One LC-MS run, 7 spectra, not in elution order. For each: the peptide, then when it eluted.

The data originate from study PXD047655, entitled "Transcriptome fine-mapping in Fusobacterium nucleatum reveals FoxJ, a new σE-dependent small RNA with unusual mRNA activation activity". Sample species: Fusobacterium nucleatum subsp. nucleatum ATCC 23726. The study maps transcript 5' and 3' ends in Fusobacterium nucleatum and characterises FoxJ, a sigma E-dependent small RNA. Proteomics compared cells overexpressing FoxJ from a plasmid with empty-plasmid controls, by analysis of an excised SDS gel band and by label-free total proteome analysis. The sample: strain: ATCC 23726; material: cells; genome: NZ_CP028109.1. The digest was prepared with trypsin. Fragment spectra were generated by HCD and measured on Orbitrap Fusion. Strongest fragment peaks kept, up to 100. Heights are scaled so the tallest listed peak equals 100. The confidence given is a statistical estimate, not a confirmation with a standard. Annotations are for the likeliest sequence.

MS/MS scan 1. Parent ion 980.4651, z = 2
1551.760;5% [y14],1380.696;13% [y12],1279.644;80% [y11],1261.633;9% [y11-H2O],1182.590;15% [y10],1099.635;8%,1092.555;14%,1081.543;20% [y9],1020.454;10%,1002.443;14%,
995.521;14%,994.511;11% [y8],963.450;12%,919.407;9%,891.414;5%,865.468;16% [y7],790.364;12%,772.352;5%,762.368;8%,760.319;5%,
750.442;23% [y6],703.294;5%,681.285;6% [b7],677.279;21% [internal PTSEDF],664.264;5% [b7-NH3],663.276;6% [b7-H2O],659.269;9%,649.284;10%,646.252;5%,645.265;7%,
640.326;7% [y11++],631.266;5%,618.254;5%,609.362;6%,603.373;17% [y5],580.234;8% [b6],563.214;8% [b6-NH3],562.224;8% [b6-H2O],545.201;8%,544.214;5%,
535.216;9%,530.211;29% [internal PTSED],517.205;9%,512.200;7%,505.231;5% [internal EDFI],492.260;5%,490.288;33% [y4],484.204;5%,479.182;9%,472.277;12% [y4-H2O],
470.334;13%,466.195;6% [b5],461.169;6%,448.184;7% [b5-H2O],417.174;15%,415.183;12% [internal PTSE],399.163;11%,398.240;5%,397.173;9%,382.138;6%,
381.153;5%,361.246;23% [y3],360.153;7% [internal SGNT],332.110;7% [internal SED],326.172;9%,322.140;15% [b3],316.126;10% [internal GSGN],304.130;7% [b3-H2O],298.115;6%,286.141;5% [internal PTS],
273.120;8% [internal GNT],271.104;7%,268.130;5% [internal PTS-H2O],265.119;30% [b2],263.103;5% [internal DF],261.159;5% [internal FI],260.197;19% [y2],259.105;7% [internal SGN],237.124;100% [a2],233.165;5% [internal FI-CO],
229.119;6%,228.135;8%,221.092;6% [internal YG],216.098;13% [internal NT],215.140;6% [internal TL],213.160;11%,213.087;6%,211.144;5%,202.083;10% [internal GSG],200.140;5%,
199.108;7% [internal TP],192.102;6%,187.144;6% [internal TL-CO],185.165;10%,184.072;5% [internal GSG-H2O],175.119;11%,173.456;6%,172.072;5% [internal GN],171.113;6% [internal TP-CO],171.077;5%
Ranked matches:
#1 TYGSGNTPTSEDFIETLK: confident, 99%
Retention time: 87.7 min

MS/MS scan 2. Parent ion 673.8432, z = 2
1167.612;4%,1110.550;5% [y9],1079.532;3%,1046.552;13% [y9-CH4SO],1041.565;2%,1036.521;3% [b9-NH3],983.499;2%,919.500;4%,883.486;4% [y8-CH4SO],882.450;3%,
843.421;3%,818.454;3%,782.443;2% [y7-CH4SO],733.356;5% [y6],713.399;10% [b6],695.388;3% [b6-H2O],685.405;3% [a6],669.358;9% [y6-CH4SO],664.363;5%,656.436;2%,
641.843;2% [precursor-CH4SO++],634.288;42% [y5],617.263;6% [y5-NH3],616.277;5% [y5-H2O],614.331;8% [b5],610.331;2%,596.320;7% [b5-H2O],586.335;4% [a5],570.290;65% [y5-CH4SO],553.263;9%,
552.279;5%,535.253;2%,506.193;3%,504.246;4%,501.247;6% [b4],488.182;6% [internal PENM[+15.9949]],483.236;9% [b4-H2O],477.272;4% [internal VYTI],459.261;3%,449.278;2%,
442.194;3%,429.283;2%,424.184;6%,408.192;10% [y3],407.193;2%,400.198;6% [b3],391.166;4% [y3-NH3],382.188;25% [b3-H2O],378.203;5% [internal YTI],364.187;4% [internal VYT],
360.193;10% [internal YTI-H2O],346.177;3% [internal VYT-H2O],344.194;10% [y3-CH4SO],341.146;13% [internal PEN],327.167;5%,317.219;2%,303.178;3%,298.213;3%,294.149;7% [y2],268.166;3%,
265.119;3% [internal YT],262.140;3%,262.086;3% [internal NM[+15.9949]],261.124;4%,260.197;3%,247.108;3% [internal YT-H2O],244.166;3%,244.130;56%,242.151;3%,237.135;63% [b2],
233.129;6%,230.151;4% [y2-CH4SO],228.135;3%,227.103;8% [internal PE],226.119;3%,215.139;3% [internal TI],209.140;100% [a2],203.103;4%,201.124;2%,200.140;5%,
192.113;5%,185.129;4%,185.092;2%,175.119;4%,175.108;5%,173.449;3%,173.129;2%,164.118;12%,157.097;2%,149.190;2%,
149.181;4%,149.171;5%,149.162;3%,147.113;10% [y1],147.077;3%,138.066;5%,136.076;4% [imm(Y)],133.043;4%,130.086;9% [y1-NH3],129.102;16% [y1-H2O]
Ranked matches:
#1 HVYTIVPENM[+15.9949]K: confident, 99%
Retention time: 47.1 min

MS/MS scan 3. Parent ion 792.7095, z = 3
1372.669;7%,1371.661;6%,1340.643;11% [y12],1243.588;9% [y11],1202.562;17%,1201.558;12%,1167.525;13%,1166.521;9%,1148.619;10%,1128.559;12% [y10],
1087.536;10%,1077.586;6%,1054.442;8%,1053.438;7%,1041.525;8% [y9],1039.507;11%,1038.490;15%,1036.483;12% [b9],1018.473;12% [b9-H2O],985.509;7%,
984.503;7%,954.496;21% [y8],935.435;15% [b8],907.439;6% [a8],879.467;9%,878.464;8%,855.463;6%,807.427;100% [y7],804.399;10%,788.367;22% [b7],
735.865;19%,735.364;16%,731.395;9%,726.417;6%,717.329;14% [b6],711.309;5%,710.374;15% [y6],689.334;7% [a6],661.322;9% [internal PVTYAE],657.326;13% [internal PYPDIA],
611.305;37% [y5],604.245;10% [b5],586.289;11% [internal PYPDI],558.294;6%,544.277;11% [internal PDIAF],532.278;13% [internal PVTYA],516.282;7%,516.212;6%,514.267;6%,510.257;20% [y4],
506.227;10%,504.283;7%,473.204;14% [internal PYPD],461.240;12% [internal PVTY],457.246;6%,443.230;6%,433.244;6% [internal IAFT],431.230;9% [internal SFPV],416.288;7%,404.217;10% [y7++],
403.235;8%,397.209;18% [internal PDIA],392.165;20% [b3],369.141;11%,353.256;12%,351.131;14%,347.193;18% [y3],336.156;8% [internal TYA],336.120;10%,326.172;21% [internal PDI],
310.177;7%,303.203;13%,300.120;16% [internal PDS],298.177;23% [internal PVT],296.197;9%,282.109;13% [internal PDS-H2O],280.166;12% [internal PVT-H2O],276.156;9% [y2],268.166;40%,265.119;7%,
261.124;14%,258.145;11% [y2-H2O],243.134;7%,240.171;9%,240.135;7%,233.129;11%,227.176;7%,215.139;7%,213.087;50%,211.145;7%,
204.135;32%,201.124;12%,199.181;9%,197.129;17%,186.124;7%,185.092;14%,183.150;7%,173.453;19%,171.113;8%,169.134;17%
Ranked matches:
#1 MPYPDIAFTPDSSFPVTYAEK: confident, 99%
Retention time: 108.1 min

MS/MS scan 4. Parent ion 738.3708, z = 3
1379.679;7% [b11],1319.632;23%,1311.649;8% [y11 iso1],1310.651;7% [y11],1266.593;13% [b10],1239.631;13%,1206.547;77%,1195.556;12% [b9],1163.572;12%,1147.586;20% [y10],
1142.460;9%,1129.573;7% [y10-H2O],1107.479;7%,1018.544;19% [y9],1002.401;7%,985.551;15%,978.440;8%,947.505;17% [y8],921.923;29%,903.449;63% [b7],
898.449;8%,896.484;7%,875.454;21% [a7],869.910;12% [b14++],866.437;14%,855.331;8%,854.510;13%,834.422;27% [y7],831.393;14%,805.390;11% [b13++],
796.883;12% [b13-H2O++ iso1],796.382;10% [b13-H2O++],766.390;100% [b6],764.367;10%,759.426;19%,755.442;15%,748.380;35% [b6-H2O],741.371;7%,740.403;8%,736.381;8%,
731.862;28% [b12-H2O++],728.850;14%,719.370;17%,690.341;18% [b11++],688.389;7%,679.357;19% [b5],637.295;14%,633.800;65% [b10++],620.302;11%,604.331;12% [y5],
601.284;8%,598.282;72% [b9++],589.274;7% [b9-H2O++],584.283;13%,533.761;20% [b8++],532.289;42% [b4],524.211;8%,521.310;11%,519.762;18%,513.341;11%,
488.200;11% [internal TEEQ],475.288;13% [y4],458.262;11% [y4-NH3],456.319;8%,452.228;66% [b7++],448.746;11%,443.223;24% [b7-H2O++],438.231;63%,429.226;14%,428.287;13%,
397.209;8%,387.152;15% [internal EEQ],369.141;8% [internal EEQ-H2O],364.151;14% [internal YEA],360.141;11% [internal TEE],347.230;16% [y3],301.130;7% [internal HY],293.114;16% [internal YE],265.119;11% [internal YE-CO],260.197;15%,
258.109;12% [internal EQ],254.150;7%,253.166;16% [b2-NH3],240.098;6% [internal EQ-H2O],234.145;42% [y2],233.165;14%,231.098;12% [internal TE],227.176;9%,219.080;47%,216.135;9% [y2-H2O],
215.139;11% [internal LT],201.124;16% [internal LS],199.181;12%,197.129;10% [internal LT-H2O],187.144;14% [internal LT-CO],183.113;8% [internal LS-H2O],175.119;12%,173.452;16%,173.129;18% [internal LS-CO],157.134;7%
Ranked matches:
#1 LRFDFSHYEALTEEQLSK: confident, 99%
Retention time: 97.7 min

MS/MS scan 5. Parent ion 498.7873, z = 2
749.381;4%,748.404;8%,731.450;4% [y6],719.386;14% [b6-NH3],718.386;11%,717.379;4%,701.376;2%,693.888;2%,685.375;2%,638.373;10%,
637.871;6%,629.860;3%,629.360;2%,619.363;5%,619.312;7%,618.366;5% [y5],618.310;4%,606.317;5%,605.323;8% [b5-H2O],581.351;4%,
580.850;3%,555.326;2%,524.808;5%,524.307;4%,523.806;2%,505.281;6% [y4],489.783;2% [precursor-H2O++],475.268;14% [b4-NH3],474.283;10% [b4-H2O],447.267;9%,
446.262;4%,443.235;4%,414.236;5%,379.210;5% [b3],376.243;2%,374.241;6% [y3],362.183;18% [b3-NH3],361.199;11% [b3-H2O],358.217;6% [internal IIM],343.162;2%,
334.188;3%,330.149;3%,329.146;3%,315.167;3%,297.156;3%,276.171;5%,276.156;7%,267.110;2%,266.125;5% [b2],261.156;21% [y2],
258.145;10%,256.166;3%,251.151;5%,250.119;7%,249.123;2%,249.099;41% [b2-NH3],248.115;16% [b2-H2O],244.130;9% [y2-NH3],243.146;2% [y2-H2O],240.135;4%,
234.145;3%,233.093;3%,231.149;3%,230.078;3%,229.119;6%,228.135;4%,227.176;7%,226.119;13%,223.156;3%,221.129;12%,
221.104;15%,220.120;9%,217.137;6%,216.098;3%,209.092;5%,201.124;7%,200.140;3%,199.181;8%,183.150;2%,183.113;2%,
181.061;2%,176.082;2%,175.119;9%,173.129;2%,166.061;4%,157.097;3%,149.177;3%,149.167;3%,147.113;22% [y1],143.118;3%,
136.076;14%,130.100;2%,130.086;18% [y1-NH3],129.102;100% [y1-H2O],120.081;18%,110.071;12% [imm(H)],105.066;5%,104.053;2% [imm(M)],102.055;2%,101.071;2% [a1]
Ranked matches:
#1 QHIIMINK: confident, 99%
Retention time: 45.2 min

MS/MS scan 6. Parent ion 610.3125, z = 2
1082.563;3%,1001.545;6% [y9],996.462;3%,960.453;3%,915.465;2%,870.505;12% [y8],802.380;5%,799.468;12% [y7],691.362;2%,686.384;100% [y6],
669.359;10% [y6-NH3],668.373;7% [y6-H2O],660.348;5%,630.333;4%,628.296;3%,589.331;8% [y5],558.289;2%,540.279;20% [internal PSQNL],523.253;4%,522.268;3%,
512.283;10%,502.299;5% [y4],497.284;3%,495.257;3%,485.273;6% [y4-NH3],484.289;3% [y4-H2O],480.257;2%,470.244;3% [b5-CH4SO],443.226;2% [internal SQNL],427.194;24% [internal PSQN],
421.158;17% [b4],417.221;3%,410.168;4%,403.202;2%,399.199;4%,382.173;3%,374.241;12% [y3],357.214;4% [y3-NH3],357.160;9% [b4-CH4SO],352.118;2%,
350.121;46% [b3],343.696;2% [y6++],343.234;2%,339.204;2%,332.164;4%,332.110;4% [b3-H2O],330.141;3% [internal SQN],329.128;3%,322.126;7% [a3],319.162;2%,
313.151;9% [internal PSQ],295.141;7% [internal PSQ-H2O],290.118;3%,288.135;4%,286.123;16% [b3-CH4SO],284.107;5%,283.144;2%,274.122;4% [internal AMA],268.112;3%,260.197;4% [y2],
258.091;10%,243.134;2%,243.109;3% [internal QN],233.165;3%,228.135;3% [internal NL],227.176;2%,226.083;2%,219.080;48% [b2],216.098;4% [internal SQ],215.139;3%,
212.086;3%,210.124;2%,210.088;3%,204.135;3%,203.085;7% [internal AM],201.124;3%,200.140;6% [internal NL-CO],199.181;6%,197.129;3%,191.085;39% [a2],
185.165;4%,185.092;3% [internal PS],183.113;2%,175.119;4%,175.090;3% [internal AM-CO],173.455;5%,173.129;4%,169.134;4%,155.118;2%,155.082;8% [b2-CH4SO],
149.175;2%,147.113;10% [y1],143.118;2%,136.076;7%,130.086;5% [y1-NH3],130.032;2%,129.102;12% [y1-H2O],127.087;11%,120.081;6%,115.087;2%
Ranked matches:
#1 M[+15.9949]AMAIPSQNLK: confident, 98%
Retention time: 59.1 min

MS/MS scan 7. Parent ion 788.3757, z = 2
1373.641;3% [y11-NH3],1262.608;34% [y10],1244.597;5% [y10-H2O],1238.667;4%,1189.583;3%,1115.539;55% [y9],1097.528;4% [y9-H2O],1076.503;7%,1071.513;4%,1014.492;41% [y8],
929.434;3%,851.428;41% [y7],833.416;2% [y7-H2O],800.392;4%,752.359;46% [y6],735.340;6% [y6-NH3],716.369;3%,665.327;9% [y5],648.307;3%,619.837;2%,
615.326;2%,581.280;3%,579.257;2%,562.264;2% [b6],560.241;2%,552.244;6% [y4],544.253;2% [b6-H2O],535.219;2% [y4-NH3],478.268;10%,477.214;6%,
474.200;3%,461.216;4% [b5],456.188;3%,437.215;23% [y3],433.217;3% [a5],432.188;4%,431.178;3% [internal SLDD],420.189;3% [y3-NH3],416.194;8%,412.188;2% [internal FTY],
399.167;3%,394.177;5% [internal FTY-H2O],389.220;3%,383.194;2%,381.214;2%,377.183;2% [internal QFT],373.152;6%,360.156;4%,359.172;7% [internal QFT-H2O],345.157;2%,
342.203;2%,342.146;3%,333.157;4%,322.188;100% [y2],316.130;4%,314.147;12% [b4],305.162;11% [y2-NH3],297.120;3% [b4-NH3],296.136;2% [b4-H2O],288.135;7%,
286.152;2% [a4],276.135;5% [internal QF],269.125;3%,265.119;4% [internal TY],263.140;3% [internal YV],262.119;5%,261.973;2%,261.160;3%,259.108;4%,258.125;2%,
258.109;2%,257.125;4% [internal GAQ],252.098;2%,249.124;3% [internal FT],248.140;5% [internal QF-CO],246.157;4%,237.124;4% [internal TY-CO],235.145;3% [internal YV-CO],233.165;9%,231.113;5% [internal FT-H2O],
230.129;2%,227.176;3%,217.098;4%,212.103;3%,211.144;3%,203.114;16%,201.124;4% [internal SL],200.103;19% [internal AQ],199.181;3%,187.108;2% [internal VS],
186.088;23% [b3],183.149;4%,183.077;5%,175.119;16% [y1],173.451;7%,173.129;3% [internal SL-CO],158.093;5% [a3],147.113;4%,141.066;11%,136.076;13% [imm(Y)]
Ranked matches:
#1 GGAQFTYVSLDDFR: confident, 99%
Retention time: 98.3 min